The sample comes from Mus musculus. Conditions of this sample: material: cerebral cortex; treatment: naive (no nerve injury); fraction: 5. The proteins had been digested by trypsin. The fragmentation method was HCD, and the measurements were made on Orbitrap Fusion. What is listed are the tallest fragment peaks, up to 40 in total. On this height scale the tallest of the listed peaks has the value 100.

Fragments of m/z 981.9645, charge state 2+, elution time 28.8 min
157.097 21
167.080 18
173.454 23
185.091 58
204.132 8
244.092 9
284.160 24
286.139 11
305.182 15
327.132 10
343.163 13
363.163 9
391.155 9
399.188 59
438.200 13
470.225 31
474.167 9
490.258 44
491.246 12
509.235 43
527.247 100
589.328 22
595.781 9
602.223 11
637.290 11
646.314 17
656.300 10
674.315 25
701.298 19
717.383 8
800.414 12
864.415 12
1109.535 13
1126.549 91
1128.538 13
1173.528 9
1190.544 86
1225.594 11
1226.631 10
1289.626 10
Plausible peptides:
1. (+42.01)-AAVDAGFVPNDM(+15.99)QVGQTGK, good, 90%
Molecular formula: C83H131N23O30S
Theoretical neutral mass: 1961.9153 Da
Precursor error: -0.4 ppm
Bonds covered: 13 of 18
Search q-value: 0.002
Protein match: Electron transfer flavoprotein subunit alpha, mitochondrial (Etfa, Q99LC5)
Protein positions: 250-268
Order taken from the database: A1-A2, P9-D11, G15-Q16, G18-K19
Labelled peaks:
157.097 → a_2
167.080 → b_2-H2O
185.091 → b_2
204.132 → y_2
244.092 → internal DAG
284.160 → b_3
286.139 → internal AVD
305.182 → y_3
343.163 → internal VDAG
399.188 → b_4
470.225 → b_5
474.167 → internal PNDM(+15.99)
490.258 → y_5
509.235 → b_6-H2O
527.247 → b_6
589.328 → y_6
595.781 → y_11++
602.223 → internal PNDM(+15.99)Q
646.314 → a_7
656.300 → b_7-H2O
674.315 → b_7
717.383 → y_7
864.415 → y_8
1126.549 → y_11-CH4SO
1173.528 → y_11-NH3
1190.544 → y_11
1289.626 → y_12